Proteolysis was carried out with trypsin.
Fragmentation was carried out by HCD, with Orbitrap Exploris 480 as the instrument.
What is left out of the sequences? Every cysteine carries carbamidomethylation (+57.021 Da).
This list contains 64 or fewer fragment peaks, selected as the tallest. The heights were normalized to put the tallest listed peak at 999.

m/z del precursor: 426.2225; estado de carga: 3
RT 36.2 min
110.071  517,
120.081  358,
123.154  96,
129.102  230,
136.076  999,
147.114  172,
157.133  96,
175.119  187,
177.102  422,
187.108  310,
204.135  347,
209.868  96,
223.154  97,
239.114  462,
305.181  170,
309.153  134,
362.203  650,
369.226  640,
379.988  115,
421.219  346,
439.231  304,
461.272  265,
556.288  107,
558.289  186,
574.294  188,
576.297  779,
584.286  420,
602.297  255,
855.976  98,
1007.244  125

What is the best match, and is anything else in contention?
HTLSYVDVGTGK
Assignment confidence: very high, 99%
Could also be: none in contention

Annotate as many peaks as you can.
147.11 y1, 204.14 y2, 305.18 y3, 362.20 y4, 461.27 y5, 576.30 y6, 239.11 b2, 439.23 b4, 602.30 b5, 129.10 y1-H2O, 187.11 y2-NH3, 558.29 y6-H2O, 421.22 b4-H2O, 584.29 b5-H2O, 110.07 H immonium, 136.08 Y immonium

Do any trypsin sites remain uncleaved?
No missed sites.

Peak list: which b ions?
b2, b4 and b5.

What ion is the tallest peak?
m/z 136.076 = Y immonium; the immonium ion of tyrosine.